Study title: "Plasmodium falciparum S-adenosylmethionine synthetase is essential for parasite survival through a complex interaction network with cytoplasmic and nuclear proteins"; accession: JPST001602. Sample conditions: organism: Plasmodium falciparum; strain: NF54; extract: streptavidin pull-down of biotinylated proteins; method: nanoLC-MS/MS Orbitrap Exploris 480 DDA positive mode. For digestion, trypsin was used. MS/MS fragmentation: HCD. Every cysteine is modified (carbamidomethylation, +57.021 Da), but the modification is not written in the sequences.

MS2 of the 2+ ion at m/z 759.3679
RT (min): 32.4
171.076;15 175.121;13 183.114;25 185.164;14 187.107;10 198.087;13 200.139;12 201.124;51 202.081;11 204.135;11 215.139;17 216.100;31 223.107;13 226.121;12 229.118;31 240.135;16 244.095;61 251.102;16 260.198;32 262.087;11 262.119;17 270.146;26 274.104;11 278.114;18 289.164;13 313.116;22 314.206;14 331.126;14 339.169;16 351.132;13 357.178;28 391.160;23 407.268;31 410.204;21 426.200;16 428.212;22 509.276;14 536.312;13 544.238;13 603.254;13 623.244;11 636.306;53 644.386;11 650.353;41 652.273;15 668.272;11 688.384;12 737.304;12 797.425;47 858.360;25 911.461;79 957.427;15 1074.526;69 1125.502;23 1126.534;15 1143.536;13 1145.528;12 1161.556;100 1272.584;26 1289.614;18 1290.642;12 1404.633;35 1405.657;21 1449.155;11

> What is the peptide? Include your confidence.
  IDQSYNFNEFIK (confidence 99%)

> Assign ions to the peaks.
* 1161.556 = y9
* 911.461 = y7
* 1074.526 = y8
* 244.095 = DQ internal
* 636.306 = y10-H2O++
* 201.124 = a2
* 797.425 = y6
* 650.353 = y5
* 1404.633 = y11
* 260.198 = y2
* 407.268 = y3
* 229.118 = b2
* 216.100 = QS internal
* 357.178 = b3
* 1272.584 = y10-NH3
* 391.160 = FNE internal
* 313.116 = DQS-H2O internal
* 278.114 = YN internal
* 1289.614 = y10
* 262.119 = NF internal
* 339.169 = b3-H2O
* 426.200 = b4-H2O
* 251.102 = SY internal
* 331.126 = DQS internal
* 223.107 = SY-CO internal
* 198.087 = QS-H2O internal
* 1143.536 = y9-H2O
* 536.312 = y4

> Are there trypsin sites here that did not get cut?
Zero.

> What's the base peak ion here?
m/z 1161.556 corresponds to y9, i.e. the last 9 residues (SYNFNEFIK), charge 1+.